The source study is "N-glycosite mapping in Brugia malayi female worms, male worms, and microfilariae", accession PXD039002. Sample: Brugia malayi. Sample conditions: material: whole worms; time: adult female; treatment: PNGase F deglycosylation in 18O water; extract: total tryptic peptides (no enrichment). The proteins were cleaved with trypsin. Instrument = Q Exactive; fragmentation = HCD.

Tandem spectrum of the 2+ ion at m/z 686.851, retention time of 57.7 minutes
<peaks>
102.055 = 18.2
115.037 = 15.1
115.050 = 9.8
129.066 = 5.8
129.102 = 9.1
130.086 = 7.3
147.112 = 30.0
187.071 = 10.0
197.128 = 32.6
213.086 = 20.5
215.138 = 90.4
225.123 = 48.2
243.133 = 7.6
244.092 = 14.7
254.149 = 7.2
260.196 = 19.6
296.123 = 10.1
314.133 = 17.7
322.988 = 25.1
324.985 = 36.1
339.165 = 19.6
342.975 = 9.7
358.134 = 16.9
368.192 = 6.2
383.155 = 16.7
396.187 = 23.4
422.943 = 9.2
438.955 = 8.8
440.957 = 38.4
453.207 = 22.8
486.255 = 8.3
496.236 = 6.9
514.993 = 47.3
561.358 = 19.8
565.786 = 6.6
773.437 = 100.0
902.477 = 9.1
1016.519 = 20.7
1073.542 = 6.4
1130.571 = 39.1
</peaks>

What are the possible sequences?
1. ELGGGGEPDTSLIK (99%)

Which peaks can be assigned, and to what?
| m/z | ion |
|---|---|
| 102.055 | a1 |
| 115.050 | internal GG |
| 129.102 | y1-H2O |
| 130.086 | y1-NH3 |
| 147.112 | y1 |
| 187.071 | internal GE |
| 213.086 | internal PD |
| 215.138 | a2 |
| 225.123 | b2-H2O |
| 243.133 | b2 |
| 244.092 | internal GGE |
| 260.196 | y2 |
| 296.123 | internal PDT-H2O |
| 314.133 | internal PDT |
| 339.165 | b4-H2O |
| 396.187 | b5-H2O |
| 453.207 | b6-H2O |
| 561.358 | y5 |
| 565.786 | y12^2 |
| 773.437 | y7 |
| 902.477 | y8 |
| 1016.519 | y10 |
| 1073.542 | y11 |
| 1130.571 | y12 |

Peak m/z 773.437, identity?
Identity of m/z 773.437: y7 - the last 7 residues (PDTSLIK), charge 1+.